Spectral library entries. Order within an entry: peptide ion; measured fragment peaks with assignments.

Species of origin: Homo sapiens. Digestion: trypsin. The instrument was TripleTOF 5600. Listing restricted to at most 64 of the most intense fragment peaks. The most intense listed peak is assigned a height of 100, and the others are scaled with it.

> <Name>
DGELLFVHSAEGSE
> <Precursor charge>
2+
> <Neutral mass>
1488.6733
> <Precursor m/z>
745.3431
ProductMz Height ion
102.055 3 immonium E
110.072 3 immonium H
145.058 4 a2
148.059 9 y1
173.054 3 b2
217.083 3 y2-18
225.101 3
235.094 10 y2
237.128 2
266.075 3
274.102 8 a3
292.118 12 y3
300.151 6
302.099 28 b3
303.094 3
320.108 5
367.134 3
384.220 3
387.173 3
397.177 5 b4-18
415.185 19 b4
421.157 8 y4
425.169 5
427.190 3
431.188 4
441.221 3
448.169 6
448.221 4
449.188 4
453.222 3
492.185 2 y5
500.283 3
524.248 4
528.260 9 b5
564.212 3
569.221 3
579.221 3 y6
671.815 4 b13^2
675.327 8 b6
709.313 7
716.284 14 y7
727.231 5
727.292 4
727.346 6
736.343 8 p-18^2
736.834 4 p-17^2
774.390 6 b7
797.381 3
815.358 11 y8
827.308 3
928.453 3
962.432 27 y9
998.491 3 b9
1051.536 4 b10-18
1057.489 6 y10-18
1069.548 11 b10
1075.513 18 y10
1188.584 7 y11
1198.577 22 b11
1255.573 5 b12
1255.648 2
1256.608 2
1341.616 8
1489.676 100 p
Confidence in the match: secure

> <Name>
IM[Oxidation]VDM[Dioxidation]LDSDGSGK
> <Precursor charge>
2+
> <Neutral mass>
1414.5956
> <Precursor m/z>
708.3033
ProductMz Height ion
180.103 9
197.127 2 b2-64
204.136 1 y2
219.115 3
244.100 4
249.128 1
261.128 9 b2
277.121 3
279.066 1
348.190 5 y4
360.198 3 b3
378.131 1 VDM[Dioxidation] internal
392.148 1 DM[Dioxidation]L internal
449.169 1
463.214 2 y5
550.248 5 y6
577.227 3
638.258 1 b5
665.274 5 y7
690.316 2
691.294 1
778.358 4 y8
941.378 3 y9
942.403 1
1040.417 1
1056.414 9 y10
1139.493 1
1155.483 20 y11
1302.528 1 y12
1351.604 3
1397.586 2
1415.605 100 p
Confidence in the match: probable